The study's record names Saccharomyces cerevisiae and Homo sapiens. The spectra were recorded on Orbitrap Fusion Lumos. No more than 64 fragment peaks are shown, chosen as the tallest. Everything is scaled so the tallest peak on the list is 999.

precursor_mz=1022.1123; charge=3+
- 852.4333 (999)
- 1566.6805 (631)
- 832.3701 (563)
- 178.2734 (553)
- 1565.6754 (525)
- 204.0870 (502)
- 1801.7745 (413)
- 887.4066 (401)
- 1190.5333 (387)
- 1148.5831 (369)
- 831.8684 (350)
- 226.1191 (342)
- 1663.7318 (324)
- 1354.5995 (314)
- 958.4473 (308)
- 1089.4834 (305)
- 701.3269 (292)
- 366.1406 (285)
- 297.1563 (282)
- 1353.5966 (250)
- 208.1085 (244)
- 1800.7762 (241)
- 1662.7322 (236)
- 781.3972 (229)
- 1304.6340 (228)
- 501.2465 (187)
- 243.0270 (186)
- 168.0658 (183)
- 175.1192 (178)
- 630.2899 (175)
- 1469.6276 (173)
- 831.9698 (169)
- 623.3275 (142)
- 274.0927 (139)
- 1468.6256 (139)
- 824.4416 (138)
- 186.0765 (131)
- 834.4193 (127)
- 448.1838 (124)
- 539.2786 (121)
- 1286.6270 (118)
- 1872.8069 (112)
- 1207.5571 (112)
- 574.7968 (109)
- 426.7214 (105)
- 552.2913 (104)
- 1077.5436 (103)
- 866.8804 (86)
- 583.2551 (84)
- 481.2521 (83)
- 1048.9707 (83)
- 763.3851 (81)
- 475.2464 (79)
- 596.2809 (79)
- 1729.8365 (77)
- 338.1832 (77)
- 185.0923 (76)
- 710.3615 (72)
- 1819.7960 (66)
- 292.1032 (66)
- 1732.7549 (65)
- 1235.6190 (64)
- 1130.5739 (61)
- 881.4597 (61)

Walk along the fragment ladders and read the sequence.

Since the precursor at m/z 1022.1123 has charge 3+, its neutral mass is 3063.315 Da.

Start at 19.018 (water plus a proton) and follow the y series from the C-terminus:
y1 175.1192: +156.1014 = R
y2 338.1832: +163.0640 = Y
y3 501.2465: +163.0633 = Y
y4 630.2899: +129.0434 = E
y5 701.3269: +71.0370 = A
y6 887.4066: +186.0797 = W
y7 958.4473: +71.0407 = A
y8 1089.4834: +131.0361 = M
y9 1190.5333: +101.0499 = T
y10 1353.5966: +163.0633 = Y
y11 1468.6256: +115.0290 = D
y12 1565.6754: +97.0498 = P
y13 1662.7322: +97.0568 = P
From the last y ion to the whole peptide (MH+): 1401.59 = a gap, left open

From a start of one proton (1.007), the b ions read from the N-terminal end:
b(n) 481.2521: +480.2448 = a gap, left open
b(n) 552.2913: +71.0392 = A
b(n) 623.3275: +71.0362 = A
b(n) 710.3615: +87.0340 = S
b(n) 781.3972: +71.0357 = A
b(n) 852.4333: +71.0361 = A
b(n) 1077.5436: +225.1103 = a gap that fits P + Q (order open)
b(n) 1148.5831: +71.0395 = A
b(n) 1235.6190: +87.0359 = S

The complement of y 1662.7322 lies 166.98 from b 1235.6190: S(+79.97)

So far the sequence reads (480.2448 Da)AASAA(225.1103 Da)ASS[Phospho]PPDYTMAWAEYYR, with masses in place of the unread parts.

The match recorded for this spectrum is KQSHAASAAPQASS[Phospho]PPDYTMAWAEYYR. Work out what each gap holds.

Gap 480.2448 -> KQSH (480.244)
Gap 225.1103 -> PQ (225.111)
The whole peptide comes to 3063.322 Da, against 3063.315 measured.

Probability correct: 0.98
Peak identities: y1 = 175.12, int PQ = 226.12, int APQ = 297.16, y2 = 338.18, b9++ = 426.72, b10++ = 475.25, b4 = 481.25, y3 = 501.25, b11++ = 539.28, b5 = 552.29, b12++ = 574.80, b6 = 623.33, y4 = 630.29, y5 = 701.33, b7 = 710.36, b8-H2O = 763.39, b8 = 781.40, a9 = 824.44, y13++ = 831.87, y13++ 13C = 832.37, b9-H2O = 834.42, b9 = 852.43, y6 = 887.41, y7 = 958.45, b11 = 1077.54, y8 = 1089.48, b12-H2O = 1130.57, b12 = 1148.58, y9 = 1190.53, b13 = 1235.62, b14-H3PO4 = 1304.63, y10 = 1353.60, y10 13C = 1354.60, y11 = 1468.63, y11 13C = 1469.63, y12 = 1565.68, y12 13C = 1566.68, y13 = 1662.73, y13 13C = 1663.73